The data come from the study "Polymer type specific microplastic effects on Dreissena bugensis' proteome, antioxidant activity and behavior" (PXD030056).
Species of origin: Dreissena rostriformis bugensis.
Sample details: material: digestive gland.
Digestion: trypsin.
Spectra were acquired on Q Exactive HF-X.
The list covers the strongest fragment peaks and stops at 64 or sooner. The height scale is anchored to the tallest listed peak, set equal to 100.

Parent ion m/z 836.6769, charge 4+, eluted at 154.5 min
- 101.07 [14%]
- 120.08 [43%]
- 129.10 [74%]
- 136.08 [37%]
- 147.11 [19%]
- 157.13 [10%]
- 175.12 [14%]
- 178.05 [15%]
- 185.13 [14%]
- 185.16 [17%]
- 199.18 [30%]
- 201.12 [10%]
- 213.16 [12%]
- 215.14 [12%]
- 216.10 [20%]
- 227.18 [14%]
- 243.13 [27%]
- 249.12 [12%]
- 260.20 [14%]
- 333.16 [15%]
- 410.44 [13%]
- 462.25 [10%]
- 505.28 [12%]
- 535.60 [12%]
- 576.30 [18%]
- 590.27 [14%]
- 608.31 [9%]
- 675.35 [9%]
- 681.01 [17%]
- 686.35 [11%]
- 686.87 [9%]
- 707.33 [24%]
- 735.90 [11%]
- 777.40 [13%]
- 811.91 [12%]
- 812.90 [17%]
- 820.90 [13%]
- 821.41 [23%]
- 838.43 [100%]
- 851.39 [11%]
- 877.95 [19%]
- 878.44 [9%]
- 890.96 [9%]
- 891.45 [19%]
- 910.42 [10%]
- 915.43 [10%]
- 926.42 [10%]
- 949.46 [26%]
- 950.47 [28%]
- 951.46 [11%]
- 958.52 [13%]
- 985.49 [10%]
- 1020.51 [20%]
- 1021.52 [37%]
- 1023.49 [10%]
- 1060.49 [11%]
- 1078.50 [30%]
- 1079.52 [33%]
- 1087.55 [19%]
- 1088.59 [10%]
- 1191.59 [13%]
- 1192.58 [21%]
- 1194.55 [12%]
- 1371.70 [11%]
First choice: IVKPPGEKPDEFESSISQALLELEMNSDLK - 90%
Theoretical neutral mass: 3342.6905 Da | Error: -3.6 ppm | Share of listed intensity explained: 37% | From protein: 40S ribosomal protein S7 (DPMN_084510, A0A9D3YB52) | Protein positions: 8-37 | Measured neutral mass: 3342.678 Da | Stretches of unproven order: I1-V2, K3-S14, I16-A19, L23-E24, S27-D28
Matched peaks:
y1-H2O: 129.10
imm. F: 120.08
y9: 1078.50
y8 isotope: 950.47
y8: 949.46
y6: 707.33
b15^2 isotope: 821.41
b19^2: 1020.51
y1: 147.11
y5: 576.30
a2: 185.16
imm. Q: 101.07
y2: 260.20
b14^2: 777.40
y10: 1191.59
b15^2: 820.90
b15-H2O^2: 811.91
b2: 213.16
y9-H2O: 1060.49
y4: 462.25